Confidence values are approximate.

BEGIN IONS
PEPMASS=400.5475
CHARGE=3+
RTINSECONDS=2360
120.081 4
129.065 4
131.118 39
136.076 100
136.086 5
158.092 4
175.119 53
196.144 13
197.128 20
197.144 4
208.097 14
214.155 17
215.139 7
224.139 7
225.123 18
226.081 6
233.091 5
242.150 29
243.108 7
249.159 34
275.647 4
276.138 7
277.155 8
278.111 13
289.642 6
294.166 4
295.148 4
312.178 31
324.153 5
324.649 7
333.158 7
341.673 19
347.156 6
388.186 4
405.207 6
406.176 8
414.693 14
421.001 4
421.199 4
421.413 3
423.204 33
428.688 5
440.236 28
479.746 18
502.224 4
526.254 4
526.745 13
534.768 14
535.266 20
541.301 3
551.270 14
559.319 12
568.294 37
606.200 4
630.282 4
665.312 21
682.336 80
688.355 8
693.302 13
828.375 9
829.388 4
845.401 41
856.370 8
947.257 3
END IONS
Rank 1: LQLYNQQHR
How sure: confident
Chemical formula: C52H82N18O15; Monoisotopic mass: 1198.6207 Da; Error: -0.0 ppm; Explained intensity: 71%; Bonds covered: 7 of 8; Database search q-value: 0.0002; From protein: Tetraspanin-33 (TSPAN33, Q86UF1); Order taken from the database: L1-Q2
Peak annotations: 136.076 imm Y, 158.092 y1-NH3, 175.119 y1, 214.155 a2, 224.139 b2-H2O, 225.123 b2-NH3, 242.150 b2, 243.108 internal-NQ, 249.159 internal-LY-CO, 276.138 y4-NH3²⁺, 277.155 internal-LY, 278.111 internal-YN, 294.166 y2-H2O, 295.148 y2-NH3, 312.178 y2, 333.158 y5-NH3²⁺, 341.673 y5²⁺, 414.693 y6-NH3²⁺, 423.204 y6²⁺, 440.236 y3, 479.746 y7²⁺, 535.266 y8-NH3²⁺, 551.270 y4-NH3, 568.294 y4, 665.312 y5-NH3, 682.336 y5, 828.375 y6-NH3, 845.401 y6

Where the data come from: The sample comes from Homo sapiens. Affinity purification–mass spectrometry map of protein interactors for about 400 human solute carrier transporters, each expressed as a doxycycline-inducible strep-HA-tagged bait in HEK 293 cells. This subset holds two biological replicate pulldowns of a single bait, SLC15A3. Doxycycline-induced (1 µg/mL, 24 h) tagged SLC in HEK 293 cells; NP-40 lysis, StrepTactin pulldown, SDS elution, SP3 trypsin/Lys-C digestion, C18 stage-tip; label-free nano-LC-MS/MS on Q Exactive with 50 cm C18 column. Conditions of this sample: strain: HEK 293 Jump In T-REx; material: cells; genotype: overexpression of strep-HA-tagged SLC15A3; treatment: doxycycline induction; dose: 1 µg/mL doxycycline; time: 24 h induction; medium: high-glucose DMEM with 10% FBS; extract: StrepTactin affinity purification. Proteins were cut into peptides with trypsin. Acquisition details: instrument Q Exactive, fragmentation HCD.